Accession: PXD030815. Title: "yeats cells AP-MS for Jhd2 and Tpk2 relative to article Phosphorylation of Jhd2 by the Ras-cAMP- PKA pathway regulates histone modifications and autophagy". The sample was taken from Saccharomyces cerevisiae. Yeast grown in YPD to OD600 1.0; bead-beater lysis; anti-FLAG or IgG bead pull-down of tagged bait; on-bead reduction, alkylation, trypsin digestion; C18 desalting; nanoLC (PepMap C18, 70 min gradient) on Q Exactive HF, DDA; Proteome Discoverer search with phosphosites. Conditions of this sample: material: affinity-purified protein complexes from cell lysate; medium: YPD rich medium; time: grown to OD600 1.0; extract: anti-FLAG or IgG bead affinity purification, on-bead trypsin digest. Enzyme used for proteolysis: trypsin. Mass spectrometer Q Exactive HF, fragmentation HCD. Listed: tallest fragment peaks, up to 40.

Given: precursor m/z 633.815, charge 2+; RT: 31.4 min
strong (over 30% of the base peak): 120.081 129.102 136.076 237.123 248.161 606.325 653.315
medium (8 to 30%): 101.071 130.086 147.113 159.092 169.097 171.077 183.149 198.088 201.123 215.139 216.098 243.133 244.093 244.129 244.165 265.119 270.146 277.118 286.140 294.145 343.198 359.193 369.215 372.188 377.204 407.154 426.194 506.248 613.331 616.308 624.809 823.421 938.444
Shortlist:
1) QSLDGIFEETK (99%)
Mods: none | Theoretical neutral mass: 1265.6139 Da | Intensity explained: 44% | Backbone bonds with an ion: 8 of 10 | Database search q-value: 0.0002 | Source protein: V-type proton ATPase subunit E (VMA4, P22203) | Residues: 94-104 | Organism: Saccharomyces cerevisiae | Measured neutral mass: 1265.615 Da | Residues the ladder does not order: Q1-S2, G5-I6
Fragment ions:
147.113 → y1+
248.161 → y2+
377.204 → y3+
506.248 → y4+
653.315 → y5+
823.421 → y7+
938.444 → y8+
216.098 → b2+
129.102 → y1-H2O+
130.086 → y1-NH3+
359.193 → y3-H2O+
198.088 → b2-H2O+
426.194 → b4-H2O+
101.071 → a1+
624.809 → p-H2O++
286.140 → internal LDG
120.081 → imm. F